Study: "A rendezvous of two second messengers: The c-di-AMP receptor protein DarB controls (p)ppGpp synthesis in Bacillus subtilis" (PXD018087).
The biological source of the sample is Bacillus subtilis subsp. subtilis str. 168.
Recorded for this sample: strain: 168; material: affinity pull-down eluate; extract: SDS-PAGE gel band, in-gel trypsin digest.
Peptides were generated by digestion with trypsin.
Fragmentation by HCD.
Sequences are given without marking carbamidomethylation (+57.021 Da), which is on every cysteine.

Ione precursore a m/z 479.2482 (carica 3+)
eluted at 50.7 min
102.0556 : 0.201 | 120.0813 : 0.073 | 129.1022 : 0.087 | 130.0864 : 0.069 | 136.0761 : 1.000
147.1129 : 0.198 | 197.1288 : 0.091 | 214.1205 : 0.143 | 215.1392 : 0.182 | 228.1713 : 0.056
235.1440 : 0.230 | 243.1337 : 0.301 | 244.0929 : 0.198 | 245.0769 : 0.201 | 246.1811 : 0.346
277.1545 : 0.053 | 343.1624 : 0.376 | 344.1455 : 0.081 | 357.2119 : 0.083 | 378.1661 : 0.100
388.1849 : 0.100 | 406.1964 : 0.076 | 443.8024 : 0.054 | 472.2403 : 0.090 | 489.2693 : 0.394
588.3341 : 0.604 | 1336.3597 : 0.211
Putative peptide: ELYVDEVVNEVK [99%]
Formula: C64H102N14O23 | Calculated mass: 1434.7242 Da | Mass error: -1.0 ppm | Matched intensity: 88% | Cleavages seen: 6 of 11 | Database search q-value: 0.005 | Organism: Bacillus subtilis
Ion assignments: a1+ at 102.0556, y1-H2O+ at 129.1022, y1-NH3+ at 130.0864, imm Y at 136.0761, y1+ at 147.1129, int VN at 214.1205, a2+ at 215.1392, y2-H2O+ at 228.1713, b2+ at 243.1337, int NE at 244.0929, int DE at 245.0769, y2+ at 246.1811, int LY at 277.1545, int VNE at 343.1624, int VDE at 344.1455, y3-H2O+ at 357.2119, int YVD at 378.1661, b3-H2O+ at 388.1849, b3+ at 406.1964, y4-NH3+ at 472.2403, y4+ at 489.2693, y5+ at 588.3341